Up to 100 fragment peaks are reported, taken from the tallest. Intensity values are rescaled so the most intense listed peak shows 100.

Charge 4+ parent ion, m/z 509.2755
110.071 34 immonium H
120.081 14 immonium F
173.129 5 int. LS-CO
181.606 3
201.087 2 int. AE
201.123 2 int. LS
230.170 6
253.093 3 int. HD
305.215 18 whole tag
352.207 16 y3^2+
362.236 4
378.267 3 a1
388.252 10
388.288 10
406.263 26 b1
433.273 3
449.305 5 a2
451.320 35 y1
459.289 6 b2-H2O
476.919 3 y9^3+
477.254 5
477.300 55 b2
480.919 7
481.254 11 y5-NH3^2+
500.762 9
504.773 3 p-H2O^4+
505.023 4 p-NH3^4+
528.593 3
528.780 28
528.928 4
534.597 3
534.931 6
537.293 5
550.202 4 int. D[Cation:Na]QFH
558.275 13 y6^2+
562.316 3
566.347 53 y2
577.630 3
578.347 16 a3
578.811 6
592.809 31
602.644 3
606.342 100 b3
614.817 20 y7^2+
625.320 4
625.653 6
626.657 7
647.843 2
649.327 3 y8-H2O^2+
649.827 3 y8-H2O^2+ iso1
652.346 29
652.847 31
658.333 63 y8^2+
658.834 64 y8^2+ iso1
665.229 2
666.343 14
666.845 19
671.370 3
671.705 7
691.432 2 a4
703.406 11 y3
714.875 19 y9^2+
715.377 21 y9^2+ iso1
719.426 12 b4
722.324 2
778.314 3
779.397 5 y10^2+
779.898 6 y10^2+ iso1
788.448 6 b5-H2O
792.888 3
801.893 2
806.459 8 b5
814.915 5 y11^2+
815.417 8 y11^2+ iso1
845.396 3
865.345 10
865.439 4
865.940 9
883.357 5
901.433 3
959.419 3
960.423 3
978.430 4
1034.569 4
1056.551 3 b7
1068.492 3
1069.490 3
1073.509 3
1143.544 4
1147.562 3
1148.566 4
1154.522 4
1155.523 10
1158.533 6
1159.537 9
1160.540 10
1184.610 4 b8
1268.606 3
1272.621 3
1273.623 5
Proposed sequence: [TMTpro]-TAELSLDQFHDK[TMTpro] with a sodium ion in place of a proton (+21.982 Da) (unlocalised) [0.90]

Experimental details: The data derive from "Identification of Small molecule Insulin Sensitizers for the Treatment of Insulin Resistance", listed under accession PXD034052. Derived from Mus musculus. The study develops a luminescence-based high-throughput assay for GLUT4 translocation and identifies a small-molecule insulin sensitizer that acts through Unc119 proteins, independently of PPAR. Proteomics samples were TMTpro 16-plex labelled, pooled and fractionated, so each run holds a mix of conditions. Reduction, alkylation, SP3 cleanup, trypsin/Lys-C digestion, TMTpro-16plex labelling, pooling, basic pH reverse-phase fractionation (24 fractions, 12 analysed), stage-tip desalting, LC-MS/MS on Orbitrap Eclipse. Sample details: multiplex: pooled TMTpro-16plex channels of mixed experimental conditions. The protease here was trypsin. Precursors were fragmented using HCD; instrument: Orbitrap Eclipse.